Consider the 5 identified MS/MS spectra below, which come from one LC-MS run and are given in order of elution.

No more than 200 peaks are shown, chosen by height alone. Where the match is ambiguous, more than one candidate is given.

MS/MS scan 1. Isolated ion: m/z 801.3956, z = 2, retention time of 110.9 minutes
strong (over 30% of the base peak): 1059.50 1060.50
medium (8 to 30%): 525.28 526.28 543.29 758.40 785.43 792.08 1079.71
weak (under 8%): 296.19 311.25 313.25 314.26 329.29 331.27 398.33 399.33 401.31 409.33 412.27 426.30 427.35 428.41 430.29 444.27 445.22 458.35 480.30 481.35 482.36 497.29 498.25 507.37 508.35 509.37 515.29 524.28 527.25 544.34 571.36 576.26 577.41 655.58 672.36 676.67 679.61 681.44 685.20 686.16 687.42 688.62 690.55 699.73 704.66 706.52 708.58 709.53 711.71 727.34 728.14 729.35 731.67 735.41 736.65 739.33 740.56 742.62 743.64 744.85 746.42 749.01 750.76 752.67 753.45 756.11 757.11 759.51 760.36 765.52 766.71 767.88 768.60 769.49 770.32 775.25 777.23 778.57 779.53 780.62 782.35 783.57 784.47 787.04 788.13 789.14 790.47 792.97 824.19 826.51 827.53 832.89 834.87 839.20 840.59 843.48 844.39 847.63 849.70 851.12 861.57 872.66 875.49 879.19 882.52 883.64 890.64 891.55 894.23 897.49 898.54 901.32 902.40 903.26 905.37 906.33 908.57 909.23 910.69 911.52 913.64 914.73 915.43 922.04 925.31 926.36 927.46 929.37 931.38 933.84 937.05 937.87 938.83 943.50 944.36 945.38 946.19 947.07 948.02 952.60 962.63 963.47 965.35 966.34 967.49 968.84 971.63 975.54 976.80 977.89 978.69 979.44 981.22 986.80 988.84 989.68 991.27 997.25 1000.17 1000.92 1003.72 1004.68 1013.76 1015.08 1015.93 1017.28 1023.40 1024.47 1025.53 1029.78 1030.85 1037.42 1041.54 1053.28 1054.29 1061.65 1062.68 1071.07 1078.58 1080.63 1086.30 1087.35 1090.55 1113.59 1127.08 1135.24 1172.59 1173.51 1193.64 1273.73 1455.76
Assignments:
a5: 515.29
b5-H2O: 525.28
b5: 543.29
b5 isotope: 544.34
y6: 758.40
y6 isotope: 759.51
p-H2O++: 792.08
y9: 1059.50
y9 isotope: 1060.50
b10: 1078.58
y10: 1172.59
y10 isotope: 1173.51
Call: VDNTLPGFAYDYVK (0.99)

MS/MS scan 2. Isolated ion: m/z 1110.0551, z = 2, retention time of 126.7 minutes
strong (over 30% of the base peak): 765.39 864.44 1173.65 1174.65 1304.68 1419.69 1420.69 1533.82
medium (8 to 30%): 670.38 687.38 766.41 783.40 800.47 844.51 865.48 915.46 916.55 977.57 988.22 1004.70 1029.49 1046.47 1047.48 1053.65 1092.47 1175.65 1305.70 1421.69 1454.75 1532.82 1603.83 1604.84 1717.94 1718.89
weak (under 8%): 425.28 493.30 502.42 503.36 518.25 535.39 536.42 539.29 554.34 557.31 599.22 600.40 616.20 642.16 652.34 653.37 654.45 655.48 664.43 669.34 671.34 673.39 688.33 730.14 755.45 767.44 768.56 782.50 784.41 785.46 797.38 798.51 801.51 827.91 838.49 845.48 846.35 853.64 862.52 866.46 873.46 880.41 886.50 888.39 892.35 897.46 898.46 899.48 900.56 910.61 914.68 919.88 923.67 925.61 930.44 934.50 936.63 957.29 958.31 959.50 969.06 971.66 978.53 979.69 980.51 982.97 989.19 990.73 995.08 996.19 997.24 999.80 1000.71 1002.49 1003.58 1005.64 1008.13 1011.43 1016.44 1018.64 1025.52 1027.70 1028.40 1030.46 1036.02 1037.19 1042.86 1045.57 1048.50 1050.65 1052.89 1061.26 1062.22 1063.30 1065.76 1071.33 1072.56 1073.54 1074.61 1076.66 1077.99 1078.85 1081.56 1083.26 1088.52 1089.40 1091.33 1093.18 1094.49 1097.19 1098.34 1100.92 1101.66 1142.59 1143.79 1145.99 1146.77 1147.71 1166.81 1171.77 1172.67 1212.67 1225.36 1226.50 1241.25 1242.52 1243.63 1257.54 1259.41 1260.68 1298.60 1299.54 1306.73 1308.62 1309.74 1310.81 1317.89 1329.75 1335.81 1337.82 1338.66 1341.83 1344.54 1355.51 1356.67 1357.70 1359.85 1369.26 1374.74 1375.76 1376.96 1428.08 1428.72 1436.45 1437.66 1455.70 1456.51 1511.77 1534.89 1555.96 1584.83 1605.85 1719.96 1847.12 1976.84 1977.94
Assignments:
y4-NH3: 518.25
y4: 535.39
b6-NH3: 599.22
b6: 616.20
y5: 664.43
b7-H2O: 669.34
b7-NH3: 670.38
b7-NH3 isotope: 671.34
b7: 687.38
b7 isotope: 688.33
y6: 765.39
y6 isotope: 766.41
b8-NH3: 783.40
b8-NH3 isotope: 784.41
b8: 800.47
b8 isotope: 801.51
y7: 864.44
y7 isotope: 865.48
b9-H2O: 897.46
b9-NH3: 898.46
b9-NH3 isotope: 899.48
b9: 915.46
y8-H2O: 959.50
y8: 977.57
y8 isotope: 978.53
y18++: 988.22
b10-NH3: 1029.49
b10-NH3 isotope: 1030.46
b10: 1046.47
b10 isotope: 1047.48
y9: 1076.66
y10: 1173.65
y10 isotope: 1174.65
b12: 1242.52
b12 isotope: 1243.63
y11: 1304.68
y11 isotope: 1305.70
b13-NH3: 1338.66
y12: 1419.69
y12 isotope: 1420.69
b14: 1454.75
b14 isotope: 1455.70
y13: 1532.82
y14: 1603.83
y14 isotope: 1604.84
y15: 1717.94
y15 isotope: 1718.89
Call: MLEGANALDMPVIVTEQYPK (0.99)

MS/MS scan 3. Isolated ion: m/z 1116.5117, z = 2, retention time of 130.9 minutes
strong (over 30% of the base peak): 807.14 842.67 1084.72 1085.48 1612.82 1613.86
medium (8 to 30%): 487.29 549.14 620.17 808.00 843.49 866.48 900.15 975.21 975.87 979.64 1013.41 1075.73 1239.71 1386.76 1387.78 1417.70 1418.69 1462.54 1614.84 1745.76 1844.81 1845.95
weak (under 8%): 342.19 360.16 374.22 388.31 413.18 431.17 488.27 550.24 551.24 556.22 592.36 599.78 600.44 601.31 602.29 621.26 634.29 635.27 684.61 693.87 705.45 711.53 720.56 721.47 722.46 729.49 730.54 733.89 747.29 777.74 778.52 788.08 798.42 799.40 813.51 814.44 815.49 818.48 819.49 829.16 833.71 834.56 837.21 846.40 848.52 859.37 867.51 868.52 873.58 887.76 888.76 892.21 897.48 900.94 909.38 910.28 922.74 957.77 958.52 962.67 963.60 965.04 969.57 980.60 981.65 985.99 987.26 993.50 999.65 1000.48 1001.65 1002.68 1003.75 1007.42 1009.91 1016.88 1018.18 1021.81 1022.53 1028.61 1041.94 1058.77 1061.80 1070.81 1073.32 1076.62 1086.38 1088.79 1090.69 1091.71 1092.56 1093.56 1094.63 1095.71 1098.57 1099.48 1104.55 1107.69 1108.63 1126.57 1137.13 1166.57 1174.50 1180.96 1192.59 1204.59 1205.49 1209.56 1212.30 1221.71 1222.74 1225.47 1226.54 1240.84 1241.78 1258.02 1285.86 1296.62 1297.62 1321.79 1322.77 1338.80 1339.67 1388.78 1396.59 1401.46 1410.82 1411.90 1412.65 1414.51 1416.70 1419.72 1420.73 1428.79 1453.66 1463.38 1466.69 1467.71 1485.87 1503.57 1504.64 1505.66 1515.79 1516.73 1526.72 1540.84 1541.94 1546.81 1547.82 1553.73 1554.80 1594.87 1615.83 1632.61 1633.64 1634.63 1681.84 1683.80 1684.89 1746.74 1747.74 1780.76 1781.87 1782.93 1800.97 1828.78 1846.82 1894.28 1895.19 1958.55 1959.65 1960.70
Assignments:
y3: 388.31
y4: 487.29
y4 isotope: 488.27
b4: 549.14
b4 isotope: 550.24
y5: 600.44
b5: 620.17
b5 isotope: 621.26
y6: 729.49
y6 isotope: 730.54
y13++: 807.14
y14++: 842.67
b7: 846.40
y7-H2O: 848.52
y7: 866.48
y7 isotope: 867.51
y15++: 900.15
y8-NH3: 962.67
y8-NH3 isotope: 963.60
b8-H2O: 975.21
y8: 979.64
y8 isotope: 980.60
b8: 993.50
y9-H2O: 1090.69
y9: 1108.63
a10: 1225.47
y10: 1239.71
y10 isotope: 1240.84
y11: 1386.76
y11 isotope: 1387.78
b12: 1503.57
b12 isotope: 1504.64
y12: 1515.79
y12 isotope: 1516.73
y13: 1612.82
y13 isotope: 1613.86
b13: 1632.61
b13 isotope: 1633.64
y14: 1683.80
y14 isotope: 1684.89
b14: 1745.76
b14 isotope: 1746.74
b15: 1844.81
b15 isotope: 1845.95
Call: (ac)-M(ox)EDDAPEFMEIHEIVIQK (0.99)

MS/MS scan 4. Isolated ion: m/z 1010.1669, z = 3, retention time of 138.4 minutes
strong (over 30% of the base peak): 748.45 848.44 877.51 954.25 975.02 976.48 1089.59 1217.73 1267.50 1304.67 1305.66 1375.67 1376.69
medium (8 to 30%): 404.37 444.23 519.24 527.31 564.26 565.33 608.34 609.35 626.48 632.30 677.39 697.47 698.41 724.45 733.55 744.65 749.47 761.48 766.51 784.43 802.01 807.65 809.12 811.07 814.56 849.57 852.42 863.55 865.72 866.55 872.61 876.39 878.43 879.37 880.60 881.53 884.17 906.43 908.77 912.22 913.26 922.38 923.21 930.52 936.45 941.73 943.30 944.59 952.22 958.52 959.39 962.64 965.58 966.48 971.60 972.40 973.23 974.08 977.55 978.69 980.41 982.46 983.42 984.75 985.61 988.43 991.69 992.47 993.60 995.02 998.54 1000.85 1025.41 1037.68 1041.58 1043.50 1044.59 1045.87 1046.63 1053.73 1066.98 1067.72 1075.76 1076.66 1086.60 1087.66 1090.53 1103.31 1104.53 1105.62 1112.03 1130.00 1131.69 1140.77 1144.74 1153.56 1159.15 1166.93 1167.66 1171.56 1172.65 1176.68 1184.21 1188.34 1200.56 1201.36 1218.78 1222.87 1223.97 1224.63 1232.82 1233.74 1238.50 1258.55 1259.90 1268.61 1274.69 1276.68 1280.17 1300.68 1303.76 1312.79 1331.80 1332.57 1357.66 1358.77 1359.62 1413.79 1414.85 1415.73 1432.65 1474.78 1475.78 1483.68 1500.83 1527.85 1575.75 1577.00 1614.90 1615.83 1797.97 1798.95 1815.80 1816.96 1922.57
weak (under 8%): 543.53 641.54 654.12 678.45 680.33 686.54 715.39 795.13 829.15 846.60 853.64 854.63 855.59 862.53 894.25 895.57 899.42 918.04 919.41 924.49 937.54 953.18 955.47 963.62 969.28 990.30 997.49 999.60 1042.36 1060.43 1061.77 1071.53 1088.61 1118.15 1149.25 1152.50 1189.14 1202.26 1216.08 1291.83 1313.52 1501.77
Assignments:
y4: 404.37
y5: 564.26
y5 isotope: 565.33
b6-H2O: 608.34
b13++: 641.54
y6: 677.39
y6 isotope: 678.45
y7: 748.45
y7 isotope: 749.47
y8: 877.51
y8 isotope: 878.43
b10-H2O: 906.43
b10: 924.49
b18-H2O++: 954.25
y9-H2O: 958.52
y9: 976.48
y9 isotope: 977.55
b20++: 1076.66
y10-H2O: 1086.60
y10-H2O isotope: 1087.66
y10: 1104.53
y10 isotope: 1105.62
b22++: 1176.68
y23++: 1259.90
y11: 1267.50
y11 isotope: 1268.61
y12: 1414.85
y12 isotope: 1415.73
y13: 1527.85
Call: KPDVADGGIANQDGYLFYQVEAIC(cam)GSLK (0.90)

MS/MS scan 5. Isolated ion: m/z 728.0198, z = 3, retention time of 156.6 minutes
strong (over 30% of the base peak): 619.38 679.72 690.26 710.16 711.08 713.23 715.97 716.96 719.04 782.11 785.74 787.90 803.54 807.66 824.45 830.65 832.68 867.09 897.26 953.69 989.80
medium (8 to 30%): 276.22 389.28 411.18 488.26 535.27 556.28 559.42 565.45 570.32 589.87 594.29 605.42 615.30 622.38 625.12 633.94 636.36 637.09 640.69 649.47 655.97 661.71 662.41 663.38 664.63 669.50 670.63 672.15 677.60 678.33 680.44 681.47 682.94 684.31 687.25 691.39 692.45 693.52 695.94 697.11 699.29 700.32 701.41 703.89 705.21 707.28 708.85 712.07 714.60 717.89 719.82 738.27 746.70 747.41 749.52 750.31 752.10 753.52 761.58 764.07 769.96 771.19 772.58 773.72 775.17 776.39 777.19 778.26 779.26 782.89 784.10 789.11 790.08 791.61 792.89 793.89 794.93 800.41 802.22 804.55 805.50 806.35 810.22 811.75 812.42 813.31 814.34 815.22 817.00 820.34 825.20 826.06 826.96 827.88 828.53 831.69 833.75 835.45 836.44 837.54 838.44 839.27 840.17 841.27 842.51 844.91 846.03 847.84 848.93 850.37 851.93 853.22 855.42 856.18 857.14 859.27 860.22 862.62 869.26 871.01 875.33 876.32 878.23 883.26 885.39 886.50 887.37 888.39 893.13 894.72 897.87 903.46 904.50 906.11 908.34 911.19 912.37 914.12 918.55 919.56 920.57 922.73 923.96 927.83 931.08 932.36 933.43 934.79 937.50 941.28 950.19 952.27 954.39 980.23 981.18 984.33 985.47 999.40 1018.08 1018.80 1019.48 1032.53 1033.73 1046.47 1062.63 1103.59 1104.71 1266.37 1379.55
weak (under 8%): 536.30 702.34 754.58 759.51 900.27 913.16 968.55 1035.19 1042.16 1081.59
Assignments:
y2: 276.22
y3: 389.28
y4: 488.26
y5: 619.38
b11++: 633.94
y12++: 679.72
y6 or b12++: 690.26
y13++: 761.58
y7: 803.54
y7 isotope: 804.55
b7: 824.45
y15++: 862.62
b16++: 897.26
y18++: 1042.16
b12: 1379.55
Call: VDDETTYSPEELLAMVLEK (0.99)

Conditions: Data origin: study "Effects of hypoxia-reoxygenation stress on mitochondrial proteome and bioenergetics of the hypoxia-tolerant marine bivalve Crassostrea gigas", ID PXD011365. The sample under study is from Magallana gigas. Conditions of this sample: material: gill mitochondria; extract: phosphoprotein-enriched mitochondrial proteins. enzyme=trypsin. Ion dissociation was performed by CID. Fragment m/z values are accurate only to about 0.5.